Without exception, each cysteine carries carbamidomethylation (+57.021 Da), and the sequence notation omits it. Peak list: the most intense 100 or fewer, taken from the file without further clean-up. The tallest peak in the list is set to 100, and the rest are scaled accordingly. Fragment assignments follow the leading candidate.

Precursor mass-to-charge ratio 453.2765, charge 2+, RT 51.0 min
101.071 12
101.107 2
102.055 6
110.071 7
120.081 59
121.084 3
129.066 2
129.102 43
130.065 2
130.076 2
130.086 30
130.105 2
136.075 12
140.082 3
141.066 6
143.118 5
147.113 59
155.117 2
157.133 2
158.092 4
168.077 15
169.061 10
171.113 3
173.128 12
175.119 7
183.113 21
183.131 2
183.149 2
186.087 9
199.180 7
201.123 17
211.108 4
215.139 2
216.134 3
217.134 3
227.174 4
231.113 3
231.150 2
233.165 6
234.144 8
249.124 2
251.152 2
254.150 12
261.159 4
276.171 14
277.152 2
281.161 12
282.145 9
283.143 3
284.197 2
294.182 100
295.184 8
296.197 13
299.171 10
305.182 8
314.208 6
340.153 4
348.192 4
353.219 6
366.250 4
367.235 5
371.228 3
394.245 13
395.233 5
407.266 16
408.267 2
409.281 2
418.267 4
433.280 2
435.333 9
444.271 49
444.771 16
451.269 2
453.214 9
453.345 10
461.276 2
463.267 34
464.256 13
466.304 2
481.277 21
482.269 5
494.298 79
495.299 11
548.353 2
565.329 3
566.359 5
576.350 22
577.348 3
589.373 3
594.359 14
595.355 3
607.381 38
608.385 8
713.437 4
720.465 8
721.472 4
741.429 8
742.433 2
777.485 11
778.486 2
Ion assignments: 101.071: a(1); 101.107: imm K; 120.081: imm F; 121.084: imm F 13C; 129.102: y(1)-H2O; 130.086: y(1)-NH3; 143.118: internal GL-CO; 147.113: y(1); 158.092: a(2); 168.077: b(2)-H2O; 169.061: b(2)-NH3; 171.113: internal GL; 173.128: internal LS-CO; 183.113: internal LS-H2O; 186.087: b(2); 199.180: internal LL-CO; 201.123: internal LS; 227.174: internal LL; 233.165: internal IF-CO; 261.159: internal IF; 276.171: y(2)-H2O; 277.152: y(2)-NH3; 281.161: b(3)-H2O; 282.145: b(3)-NH3; 284.197: internal GLL; 294.182: y(2); 295.184: y(2) 13C; 296.197: internal LLS-H2O; 299.171: b(3); 314.208: internal LLS; 348.192: internal SIF; 371.228: internal GLLS; 394.245: b(4)-H2O; 395.233: b(4)-NH3; 407.266: y(3); 408.267: y(3) 13C; 444.271: precursor-H2O²⁺; 444.771: precursor-H2O²⁺ 13C; 461.276: internal LSIF; 481.277: b(5)-H2O; 494.298: y(4); 495.299: y(4) 13C; 589.373: y(5)-H2O; 594.359: b(6)-H2O; 607.381: y(5); 608.385: y(5) 13C; 720.465: y(6); 721.472: y(6) 13C; 741.429: b(7)-H2O; 742.433: b(7)-H2O 13C; 777.485: y(7); 778.486: y(7) 13C
ID: QGLLSIFK (confidence 99%)
Mods: none | Calculated monoisotopic mass: 904.5382 Da | Intensity explained: 76% | Backbone bonds with an ion: 7 of 7 | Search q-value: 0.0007

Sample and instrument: Coral skeleton with tissue was lysed in 5% SDS by brushing and tip sonication, then reduced (DTT), alkylated (CAA) and trypsin-digested on micro S-traps; label-free bottom-up LC-MS/MS on an Orbitrap Fusion Lumos. Experimental condition: organism: Meandrina meandrites; material: coral nubbin (tissue with skeleton). Enzyme: trypsin. The mass spectrometer was Orbitrap Fusion Lumos.